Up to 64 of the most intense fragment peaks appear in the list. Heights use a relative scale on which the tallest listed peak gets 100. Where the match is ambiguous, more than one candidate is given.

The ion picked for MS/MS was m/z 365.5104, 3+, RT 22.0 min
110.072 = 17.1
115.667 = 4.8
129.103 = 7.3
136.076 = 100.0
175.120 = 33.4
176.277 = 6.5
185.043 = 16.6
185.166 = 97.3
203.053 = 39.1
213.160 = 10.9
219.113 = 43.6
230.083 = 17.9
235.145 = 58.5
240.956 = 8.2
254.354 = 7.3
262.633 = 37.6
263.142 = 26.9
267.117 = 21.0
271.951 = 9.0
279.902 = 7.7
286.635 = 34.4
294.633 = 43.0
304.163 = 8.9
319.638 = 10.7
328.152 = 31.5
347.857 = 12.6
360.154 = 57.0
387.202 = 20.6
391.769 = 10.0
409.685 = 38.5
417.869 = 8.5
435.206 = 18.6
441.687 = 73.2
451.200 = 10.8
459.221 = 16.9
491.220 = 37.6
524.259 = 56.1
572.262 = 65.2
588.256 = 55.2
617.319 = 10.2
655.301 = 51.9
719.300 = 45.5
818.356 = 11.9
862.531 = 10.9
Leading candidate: IVYM(ox)HMER - 0.50; or IVYMHM(ox)ER - 0.45
The peaks do not settle the modification site.
Taxon: Homo sapiens
Matched peaks, assuming the first:
110.072	immonium H
136.076	immonium Y
175.120	y1
185.166	a2
213.160	b2
235.145	int(VY-CO)
263.142	int(VY)
286.635	y4++
304.163	y2
328.152	y5-CH4SO++
360.154	y5++
409.685	y6-CH4SO++
435.206	y3
441.687	y6++
459.221	y7-CH4SO++
491.220	y7++
572.262	y4
655.301	y5-CH4SO
719.300	y5

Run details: The analysed material came from Homo sapiens. Cleavage enzyme: trypsin. Fragmentation method: HCD.